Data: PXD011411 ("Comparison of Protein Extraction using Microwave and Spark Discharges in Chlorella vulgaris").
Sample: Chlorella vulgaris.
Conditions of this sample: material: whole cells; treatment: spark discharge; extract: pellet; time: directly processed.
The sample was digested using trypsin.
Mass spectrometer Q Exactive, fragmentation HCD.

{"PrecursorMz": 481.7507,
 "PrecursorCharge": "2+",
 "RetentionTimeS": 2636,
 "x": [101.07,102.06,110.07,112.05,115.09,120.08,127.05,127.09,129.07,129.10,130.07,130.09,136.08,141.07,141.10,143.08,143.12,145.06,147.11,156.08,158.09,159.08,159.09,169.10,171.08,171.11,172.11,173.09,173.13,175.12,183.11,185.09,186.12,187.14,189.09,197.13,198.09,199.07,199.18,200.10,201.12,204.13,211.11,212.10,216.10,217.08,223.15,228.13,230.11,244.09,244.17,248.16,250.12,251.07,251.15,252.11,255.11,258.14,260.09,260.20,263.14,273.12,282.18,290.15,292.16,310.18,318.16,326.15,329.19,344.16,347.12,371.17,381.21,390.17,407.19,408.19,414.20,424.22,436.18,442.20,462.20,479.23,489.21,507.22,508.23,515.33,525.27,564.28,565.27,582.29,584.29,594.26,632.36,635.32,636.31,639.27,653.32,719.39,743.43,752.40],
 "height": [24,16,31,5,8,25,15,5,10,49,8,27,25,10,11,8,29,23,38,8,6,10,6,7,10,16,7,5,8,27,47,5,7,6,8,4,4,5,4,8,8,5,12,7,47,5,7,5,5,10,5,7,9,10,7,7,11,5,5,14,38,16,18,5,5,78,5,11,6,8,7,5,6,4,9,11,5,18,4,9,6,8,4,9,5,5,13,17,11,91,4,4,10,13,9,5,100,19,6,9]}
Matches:
#1 (pyro)-QVVAGTNYK (0.99)
PTMs: cyclisation to pyroglutamate on the N-terminus
Formula: C43H67N11O14
Matched intensity: 60%
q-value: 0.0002
Observed mass: 961.487 Da
Residues whose order the peaks leave open: Q1-V2
Ions assigned: 147.11 [y(1)], 424.22 [y(3)], 525.27 [y(4)], 263.14 [y(4)(2+)], 582.29 [y(5)], 752.40 [y(7)], 211.11 [b(2)], 310.18 [b(3)], 381.21 [b(4)], 653.32 [b(7)], 129.10 [y(1)-H2O], 130.09 [y(1)-NH3], 407.19 [y(3)-NH3], 564.28 [y(5)-H2O], 318.16 [y(6)-H2O(2+)], 292.16 [b(3)-H2O], 635.32 [b(7)-H2O], 636.31 [b(7)-NH3], 183.11 [a(2)], 282.18 [a(3)], 129.07 [internal-AG], 141.07 [internal-GT-H2O], 143.12 [internal-VA-CO], 159.08 [internal-GT], 171.11 [internal-VA], 198.09 [internal-TN-H2O], 212.10 [internal-AGT-H2O], 216.10 [internal-TN], 228.13 [internal-VAG], 230.11 [internal-AGT], 255.11 [internal-GTN-H2O], 273.12 [internal-GTN], 344.16 [internal-AGTN], 436.18 [internal-GTNY], 101.07 [Q immonium], 136.08 [Y immonium]